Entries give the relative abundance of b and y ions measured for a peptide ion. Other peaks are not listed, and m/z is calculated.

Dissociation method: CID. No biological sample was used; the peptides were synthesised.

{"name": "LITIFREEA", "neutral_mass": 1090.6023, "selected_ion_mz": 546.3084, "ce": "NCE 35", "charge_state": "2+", "MZ": [865.441,501.785,651.310,227.175,764.394,328.223,433.224,441.307,504.241,744.477,489.766,873.519,588.376,348.140,1002.562,372.742,437.263], "rel_int": [999,450,330,270,160,120,90,80,80,70,50,50,40,30,20,10,10], "label": ["y(7)","b(8) 2+","y(5)","b(2)","y(6)","b(3)","y(7) 2+","b(4)","y(4)","b(6)","y(8) 2+","b(7)","b(5)","y(3)","b(8)","b(6) 2+","b(7) 2+"]}

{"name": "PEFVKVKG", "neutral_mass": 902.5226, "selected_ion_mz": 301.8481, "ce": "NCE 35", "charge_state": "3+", "MZ": [339.221,374.171,403.742,431.298,204.134,227.103,350.705,414.753,473.239], "rel_int": [999,999,749,749,500,500,500,500,500], "label": ["y(6) 2+","b(3)","y(7) 2+","y(4)","y(2)","b(2)","b(6) 2+","b(7) 2+","b(4)"]}

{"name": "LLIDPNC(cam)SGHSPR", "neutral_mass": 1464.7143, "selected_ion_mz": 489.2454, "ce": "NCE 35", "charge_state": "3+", "MZ": [620.280,563.738,506.225,227.175,676.822,248.635,455.286,277.146,340.259,175.119], "rel_int": [999,130,120,110,50,40,30,20,20,10], "label": ["y(11) 2+","y(10) 2+","y(9) 2+","b(2)","y(12) 2+","y(4) 2+","b(4)","y(5) 2+","b(3)","y(1)"]}

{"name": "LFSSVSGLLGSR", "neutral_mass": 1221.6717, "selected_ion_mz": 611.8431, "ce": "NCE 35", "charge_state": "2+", "MZ": [689.394,962.527,602.362,534.292,788.462,875.495,481.767,319.172,261.160,432.257,555.301,904.514,348.192,545.341,791.430,262.151,435.224,621.324,961.535], "rel_int": [999,460,250,190,170,150,130,110,100,100,60,60,50,30,30,20,20,20,20], "label": ["y(7)","y(10)","y(6)","b(5)","y(8)","y(9)","y(10) 2+","y(3)","b(2)","y(4)","y(11) 2+","b(9)","b(3)","y(5)","b(8)","y(2)","b(4)","b(6)","b(10)"]}

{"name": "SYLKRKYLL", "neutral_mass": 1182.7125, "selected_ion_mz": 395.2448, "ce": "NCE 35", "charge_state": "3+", "MZ": [467.316,526.816,536.344,388.742,548.847,410.774,132.102,251.103,346.726,364.187,245.186,324.695,470.274,492.282], "rel_int": [999,619,370,330,290,140,110,100,90,50,30,20,20,20], "label": ["y(7) 2+","b(8) 2+","y(4)","b(6) 2+","y(8) 2+","y(6) 2+","y(1)","b(2)","y(5) 2+","b(3)","y(2)","b(5) 2+","b(7) 2+","b(4)"]}

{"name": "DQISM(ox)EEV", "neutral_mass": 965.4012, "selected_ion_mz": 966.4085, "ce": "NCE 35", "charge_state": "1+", "MZ": [849.329,720.287,610.239,723.323,591.244,523.207,851.382,357.177,444.209], "rel_int": [999,320,260,190,80,60,50,20,10], "label": ["b(7)","b(6)","y(5)","y(6)","b(5)","y(4)","y(7)","b(3)","b(4)"]}

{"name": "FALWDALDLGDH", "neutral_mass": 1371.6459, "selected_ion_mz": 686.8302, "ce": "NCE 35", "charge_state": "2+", "MZ": [1041.464,855.384,669.320,556.236,577.777,740.357,518.276,633.303,817.424,1154.548,441.209,332.197,932.451,328.125,219.113,613.296,1045.535,521.235,704.340,271.104,1102.557,1225.585], "rel_int": [999,914,593,542,440,390,288,271,254,254,220,169,152,135,119,102,102,85,85,34,34,34], "label": ["y(9)","y(8)","y(6)","y(5)","y(10) 2+","y(7)","b(4)","b(5)","b(7)","y(10)","y(4)","b(3)","b(8)","y(3)","b(2)","y(11) 2+","b(9)","y(9) 2+","b(6)","y(2)","b(10)","y(11)"]}